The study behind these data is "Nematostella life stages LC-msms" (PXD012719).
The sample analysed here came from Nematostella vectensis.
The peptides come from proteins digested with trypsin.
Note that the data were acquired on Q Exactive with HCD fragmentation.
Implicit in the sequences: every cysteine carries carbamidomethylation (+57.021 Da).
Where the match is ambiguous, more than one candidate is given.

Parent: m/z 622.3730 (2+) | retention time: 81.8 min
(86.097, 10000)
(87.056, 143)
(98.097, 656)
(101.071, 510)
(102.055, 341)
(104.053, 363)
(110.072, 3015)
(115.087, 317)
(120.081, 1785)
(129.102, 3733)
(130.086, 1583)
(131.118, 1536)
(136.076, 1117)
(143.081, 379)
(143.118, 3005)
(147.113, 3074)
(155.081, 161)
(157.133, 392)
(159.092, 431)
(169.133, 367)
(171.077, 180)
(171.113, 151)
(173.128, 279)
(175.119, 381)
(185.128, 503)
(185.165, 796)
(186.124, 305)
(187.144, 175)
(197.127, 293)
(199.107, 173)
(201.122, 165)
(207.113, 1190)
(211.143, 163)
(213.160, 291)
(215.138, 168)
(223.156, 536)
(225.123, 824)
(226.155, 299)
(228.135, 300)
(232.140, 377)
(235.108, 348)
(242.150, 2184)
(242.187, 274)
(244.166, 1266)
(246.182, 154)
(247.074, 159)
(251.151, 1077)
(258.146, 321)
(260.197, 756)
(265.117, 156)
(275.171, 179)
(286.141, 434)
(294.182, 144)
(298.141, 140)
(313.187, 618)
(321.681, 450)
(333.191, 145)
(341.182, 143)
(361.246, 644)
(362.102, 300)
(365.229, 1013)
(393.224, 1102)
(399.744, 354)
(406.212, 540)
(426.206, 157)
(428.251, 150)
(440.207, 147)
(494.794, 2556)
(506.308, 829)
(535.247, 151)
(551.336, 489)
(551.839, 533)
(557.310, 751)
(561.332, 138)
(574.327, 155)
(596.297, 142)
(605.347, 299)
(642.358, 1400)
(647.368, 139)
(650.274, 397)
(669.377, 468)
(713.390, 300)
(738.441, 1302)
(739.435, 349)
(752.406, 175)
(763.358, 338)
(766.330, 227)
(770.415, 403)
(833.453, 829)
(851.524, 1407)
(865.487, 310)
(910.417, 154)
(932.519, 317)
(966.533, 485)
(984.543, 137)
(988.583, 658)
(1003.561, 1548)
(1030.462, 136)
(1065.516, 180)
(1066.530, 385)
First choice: AALHLYTITLK - very strong
Formula: C59H98N14O15; Calculated monoisotopic mass: 1242.7336 Da; Mass error: -1.7 ppm; Intensity explained: 56%; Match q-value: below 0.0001; Source protein: N-terminal amino-acid N(alpha)-acetyltransferase NatA (NEMVEDRAFT_v1g230324, A7SJ87); Position in protein: 117-127; Order not fixed by the main ion series: none
Ions assigned: 86.10 Imm-L/I; 110.07 Imm-H; 115.09 a2; 129.10 y1-18; 130.09 y1-17; 136.08 Imm-Y; 143.08 b2; 147.11 y1; 157.13 int AL-28; 185.13 int AL; 187.14 int TI-28; 197.13 int TI-18; 215.14 int TI; 223.16 int LH-28; 242.19 y2-18; 251.15 int LH; 260.20 y2; 265.12 int YT; 361.25 y3; 365.23 a4; 393.22 b4; 494.79 y8(2+); 506.31 b5; 551.34 y9(2+); 551.84 y9(2+)+i; 669.38 b6; 738.44 y6; 752.41 b7-18; 770.42 b7; 851.52 y7; 865.49 b8-18; 966.53 b9-18; 984.54 b9; 988.58 y8